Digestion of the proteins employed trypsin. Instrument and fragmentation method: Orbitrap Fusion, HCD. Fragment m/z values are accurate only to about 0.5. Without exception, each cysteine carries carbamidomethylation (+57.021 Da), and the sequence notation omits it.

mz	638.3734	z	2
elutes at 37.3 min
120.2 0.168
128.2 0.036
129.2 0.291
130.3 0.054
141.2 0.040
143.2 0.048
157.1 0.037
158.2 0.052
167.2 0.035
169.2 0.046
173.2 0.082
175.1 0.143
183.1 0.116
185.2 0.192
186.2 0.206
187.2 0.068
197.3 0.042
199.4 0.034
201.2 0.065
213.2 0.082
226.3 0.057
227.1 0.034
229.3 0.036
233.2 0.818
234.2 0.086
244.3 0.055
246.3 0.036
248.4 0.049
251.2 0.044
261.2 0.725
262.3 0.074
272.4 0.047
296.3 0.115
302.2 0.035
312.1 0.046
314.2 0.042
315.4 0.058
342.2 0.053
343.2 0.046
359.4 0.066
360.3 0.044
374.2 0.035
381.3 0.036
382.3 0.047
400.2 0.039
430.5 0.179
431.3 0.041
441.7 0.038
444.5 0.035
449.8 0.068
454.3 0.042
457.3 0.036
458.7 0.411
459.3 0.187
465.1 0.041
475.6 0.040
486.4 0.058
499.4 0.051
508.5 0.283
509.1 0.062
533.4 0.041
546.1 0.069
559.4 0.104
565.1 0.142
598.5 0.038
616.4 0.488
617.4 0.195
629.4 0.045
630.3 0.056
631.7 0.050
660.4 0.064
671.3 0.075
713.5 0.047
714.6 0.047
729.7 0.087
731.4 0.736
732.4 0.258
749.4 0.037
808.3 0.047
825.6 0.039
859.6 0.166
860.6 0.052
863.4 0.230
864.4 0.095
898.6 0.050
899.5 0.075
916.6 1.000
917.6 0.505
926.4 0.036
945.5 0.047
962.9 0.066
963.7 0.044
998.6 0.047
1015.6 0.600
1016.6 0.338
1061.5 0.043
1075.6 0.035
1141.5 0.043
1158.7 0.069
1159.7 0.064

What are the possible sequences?
* FLVGKDGTVIAR, very strong, 99%

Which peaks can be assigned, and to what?
175.1 is y1, 246.3 is y2, 359.4 is y3, 559.4 is y5, 616.4 is y6, 731.4 is y7, 859.6 is y8, 430.5 is y8^2, 916.6 is y9, 458.7 is y9^2, 1015.6 is y10, 508.5 is y10^2, 565.1 is y11^2, 261.2 is b2, 360.3 is b3, 660.4 is b6, 158.2 is y1-NH3, 229.3 is y2-NH3, 598.5 is y6-H2O, 713.5 is y7-H2O, 898.6 is y9-H2O, 233.2 is a2, 617.4 is y6 iso1, 732.4 is y7 iso1, 860.6 is y8 iso1, 1016.6 is y10 iso1

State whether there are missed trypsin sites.
Cleavage was missed after K5, for a total of 1.